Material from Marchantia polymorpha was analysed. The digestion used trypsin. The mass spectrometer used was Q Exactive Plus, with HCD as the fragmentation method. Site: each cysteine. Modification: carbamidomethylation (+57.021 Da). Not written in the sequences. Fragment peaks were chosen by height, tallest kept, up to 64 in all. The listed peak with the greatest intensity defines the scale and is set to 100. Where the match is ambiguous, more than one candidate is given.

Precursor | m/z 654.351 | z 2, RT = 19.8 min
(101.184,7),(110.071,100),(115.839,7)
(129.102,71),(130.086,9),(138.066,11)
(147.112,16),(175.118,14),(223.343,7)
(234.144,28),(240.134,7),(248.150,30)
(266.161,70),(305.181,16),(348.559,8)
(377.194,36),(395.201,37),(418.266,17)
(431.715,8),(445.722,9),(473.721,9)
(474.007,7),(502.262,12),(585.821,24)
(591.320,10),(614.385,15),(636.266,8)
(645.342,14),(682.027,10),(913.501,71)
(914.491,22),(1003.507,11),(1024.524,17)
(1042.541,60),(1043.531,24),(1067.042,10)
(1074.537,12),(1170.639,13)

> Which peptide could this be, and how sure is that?
HKEPDSPVLASK
Probability: 99%
Other candidates: nothing close

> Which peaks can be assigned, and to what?
y1	147.112
y2	234.144
y3	305.181
y4	418.266
y6	614.385
y9	913.501
y10	1042.541
y11	1170.639
y11++	585.821
b2	266.161
b3	395.201
b8++	445.722
b9	1003.507
b9++	502.262
y1-H2O	129.102
y1-NH3	130.086
y10-H2O	1024.524
b2-H2O	248.150
b3-H2O	377.194
prec-H2O++	645.342
Imm-H	110.071